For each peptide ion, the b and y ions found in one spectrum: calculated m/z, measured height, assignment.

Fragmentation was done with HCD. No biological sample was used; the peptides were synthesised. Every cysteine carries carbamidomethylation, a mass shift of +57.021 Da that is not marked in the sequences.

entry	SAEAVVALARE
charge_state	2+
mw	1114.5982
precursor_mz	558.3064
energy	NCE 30
mz=148.060 | intensity=1 | label=y1
mz=159.076 | intensity=31 | label=b2
mz=288.119 | intensity=33 | label=b3
mz=304.162 | intensity=6 | label=y2
mz=359.156 | intensity=43 | label=b4
mz=375.199 | intensity=13 | label=y3
mz=458.225 | intensity=23 | label=b5
mz=488.283 | intensity=22 | label=y4
mz=557.293 | intensity=4 | label=b6
mz=559.320 | intensity=54 | label=y5
mz=628.330 | intensity=3 | label=b7
mz=658.388 | intensity=100 | label=y6
mz=741.414 | intensity=2 | label=b8
mz=757.457 | intensity=43 | label=y7
mz=812.451 | intensity=2 | label=b9
mz=828.494 | intensity=32 | label=y8
mz=957.536 | intensity=13 | label=y9
mz=968.552 | intensity=2 | label=b10
$$$$

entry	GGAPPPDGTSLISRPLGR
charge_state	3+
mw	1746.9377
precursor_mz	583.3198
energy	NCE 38
mz=115.050 | intensity=2 | label=b2
mz=175.119 | intensity=7 | label=y1
mz=186.087 | intensity=3 | label=b3
mz=283.140 | intensity=4 | label=b4
mz=380.193 | intensity=1 | label=b5
mz=399.751 | intensity=1 | label=y7²⁺
mz=442.277 | intensity=12 | label=y4
mz=499.809 | intensity=3 | label=y9²⁺
mz=550.333 | intensity=2 | label=y10²⁺
mz=578.844 | intensity=67 | label=y11²⁺
mz=636.357 | intensity=32 | label=y12²⁺
mz=684.883 | intensity=100 | label=y13²⁺
mz=733.410 | intensity=48 | label=y14²⁺
mz=781.936 | intensity=6 | label=y15²⁺
$$$$

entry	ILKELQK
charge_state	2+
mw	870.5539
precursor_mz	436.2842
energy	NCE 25
mz=147.113 | intensity=11 | label=y1
mz=227.175 | intensity=27 | label=b2
mz=275.171 | intensity=3 | label=y2
mz=323.200 | intensity=19 | label=y5²⁺
mz=379.742 | intensity=28 | label=y6²⁺
mz=388.255 | intensity=5 | label=y3
mz=484.313 | intensity=3 | label=b4
mz=517.298 | intensity=19 | label=y4
mz=597.397 | intensity=2 | label=b5
mz=645.393 | intensity=100 | label=y5
mz=725.456 | intensity=7 | label=b6
mz=758.477 | intensity=39 | label=y6
$$$$

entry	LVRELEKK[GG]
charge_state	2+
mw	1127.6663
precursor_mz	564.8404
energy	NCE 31
mz=213.160 | intensity=3 | label=b2
mz=261.156 | intensity=73 | label=y1
mz=369.261 | intensity=6 | label=b3
mz=389.251 | intensity=23 | label=y2
mz=458.764 | intensity=4 | label=y6²⁺
mz=498.303 | intensity=7 | label=b4
mz=518.293 | intensity=7 | label=y3
mz=611.388 | intensity=15 | label=b5
mz=631.377 | intensity=4 | label=y4
mz=740.430 | intensity=40 | label=b6
mz=760.420 | intensity=5 | label=y5
mz=868.525 | intensity=100 | label=b7
mz=916.521 | intensity=10 | label=y6
$$$$